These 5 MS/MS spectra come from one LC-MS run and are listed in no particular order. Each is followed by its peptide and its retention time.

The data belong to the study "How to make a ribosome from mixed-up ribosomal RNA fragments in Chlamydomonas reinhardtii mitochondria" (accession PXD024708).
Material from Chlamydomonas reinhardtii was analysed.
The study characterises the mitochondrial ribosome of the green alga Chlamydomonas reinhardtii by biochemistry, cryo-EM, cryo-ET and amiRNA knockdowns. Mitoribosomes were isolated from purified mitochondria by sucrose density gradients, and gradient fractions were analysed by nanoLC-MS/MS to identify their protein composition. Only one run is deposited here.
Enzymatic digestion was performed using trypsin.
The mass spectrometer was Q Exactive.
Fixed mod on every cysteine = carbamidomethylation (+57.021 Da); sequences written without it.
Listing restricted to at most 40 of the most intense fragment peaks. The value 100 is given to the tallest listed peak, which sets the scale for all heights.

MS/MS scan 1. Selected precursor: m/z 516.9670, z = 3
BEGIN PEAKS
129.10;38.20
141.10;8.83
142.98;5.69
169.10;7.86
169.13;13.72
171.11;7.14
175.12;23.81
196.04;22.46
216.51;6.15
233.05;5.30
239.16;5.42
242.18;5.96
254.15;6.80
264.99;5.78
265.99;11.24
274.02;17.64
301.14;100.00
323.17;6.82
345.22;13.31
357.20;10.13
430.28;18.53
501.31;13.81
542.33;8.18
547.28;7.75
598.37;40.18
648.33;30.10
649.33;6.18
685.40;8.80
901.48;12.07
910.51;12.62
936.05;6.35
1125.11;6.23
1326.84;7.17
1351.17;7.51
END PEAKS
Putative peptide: LKQATPPGASPAALAR [very strong]
Identified fragments: 175.12 [y1]; 430.28 [y4]; 501.31 [y5]; 598.37 [y6]; 685.40 [y7]; 910.51 [y10]; 242.18 [b2]; 323.17 [int(PPGA)]
Elution time: 54.8 minutes

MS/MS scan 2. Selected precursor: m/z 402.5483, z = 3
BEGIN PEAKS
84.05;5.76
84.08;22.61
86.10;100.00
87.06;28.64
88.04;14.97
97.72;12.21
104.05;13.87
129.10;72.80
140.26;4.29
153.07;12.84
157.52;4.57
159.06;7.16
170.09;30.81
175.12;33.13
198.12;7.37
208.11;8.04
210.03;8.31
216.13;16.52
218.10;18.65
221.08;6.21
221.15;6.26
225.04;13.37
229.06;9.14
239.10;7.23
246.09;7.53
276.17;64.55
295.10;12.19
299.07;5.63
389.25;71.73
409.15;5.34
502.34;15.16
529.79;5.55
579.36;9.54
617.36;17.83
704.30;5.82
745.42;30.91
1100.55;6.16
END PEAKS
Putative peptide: NMSKQDLITR [very strong]
Identified fragments: 175.12 [y1]; 276.17 [y2]; 389.25 [y3]; 502.34 [y4]; 617.36 [y5]; 745.42 [y6]; 246.09 [b2]; 704.30 [b6]; 229.06 [b2-NH3]; 87.06 [a1]; 218.10 [a2]; 198.12 [int(SK-H2O)]; 216.13 [int(SK)]; 84.05 [immonium Q-NH3]; 84.08 [immonium K-NH3]; 86.10 [immonium L/I]; 88.04 [immonium D]; 104.05 [immonium M]
Elution time: 42.6 minutes

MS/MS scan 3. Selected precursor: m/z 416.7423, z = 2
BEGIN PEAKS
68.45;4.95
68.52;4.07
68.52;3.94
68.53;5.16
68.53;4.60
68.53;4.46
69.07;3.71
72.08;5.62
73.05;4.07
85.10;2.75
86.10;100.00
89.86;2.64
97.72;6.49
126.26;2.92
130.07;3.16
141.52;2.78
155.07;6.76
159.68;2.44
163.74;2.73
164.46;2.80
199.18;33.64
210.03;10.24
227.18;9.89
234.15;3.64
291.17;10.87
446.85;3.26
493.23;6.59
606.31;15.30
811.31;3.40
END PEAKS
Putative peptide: ILLSDGSK [strong]
Identified fragments: 234.15 [y2]; 291.17 [y3]; 493.23 [y5]; 606.31 [y6]; 227.18 [b2]; 199.18 [a2]; 86.10 [immonium L/I]
Elution time: 45.3 minutes

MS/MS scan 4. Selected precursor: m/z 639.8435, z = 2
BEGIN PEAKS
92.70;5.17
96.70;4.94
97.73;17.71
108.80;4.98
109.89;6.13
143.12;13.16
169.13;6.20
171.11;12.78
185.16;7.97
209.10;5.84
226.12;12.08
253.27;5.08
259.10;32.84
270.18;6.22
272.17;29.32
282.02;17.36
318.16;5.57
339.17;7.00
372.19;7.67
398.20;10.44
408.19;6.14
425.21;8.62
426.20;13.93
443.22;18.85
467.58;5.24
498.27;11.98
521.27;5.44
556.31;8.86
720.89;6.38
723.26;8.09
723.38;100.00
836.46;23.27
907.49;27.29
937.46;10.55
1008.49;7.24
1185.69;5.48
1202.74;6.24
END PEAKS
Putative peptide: SGNLALPQPEPR [very strong]
Identified fragments: 272.17 [y2]; 498.27 [y4]; 723.38 [y6]; 836.46 [y7]; 259.10 [b3]; 372.19 [b4]; 443.22 [b5]; 556.31 [b6]; 425.21 [b5-H2O]; 426.20 [b5-NH3]; 226.12 [int(PQ)]
Elution time: 72.4 minutes

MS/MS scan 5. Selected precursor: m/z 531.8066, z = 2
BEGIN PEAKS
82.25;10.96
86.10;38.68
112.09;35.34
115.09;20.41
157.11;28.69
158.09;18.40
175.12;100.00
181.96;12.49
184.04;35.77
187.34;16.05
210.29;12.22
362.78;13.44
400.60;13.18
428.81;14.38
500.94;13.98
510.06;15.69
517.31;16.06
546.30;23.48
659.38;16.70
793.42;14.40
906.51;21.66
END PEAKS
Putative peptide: RLFELTQR [very strong]
Identified fragments: 175.12 [y1]; 517.31 [y4]; 793.42 [y6]; 906.51 [y7]; 546.30 [b4]; 659.38 [b5]; 157.11 [y1-H2O]; 158.09 [y1-NH3]; 86.10 [immonium L/I]; 112.09 [immonium R-NH3]
Elution time: 84.0 minutes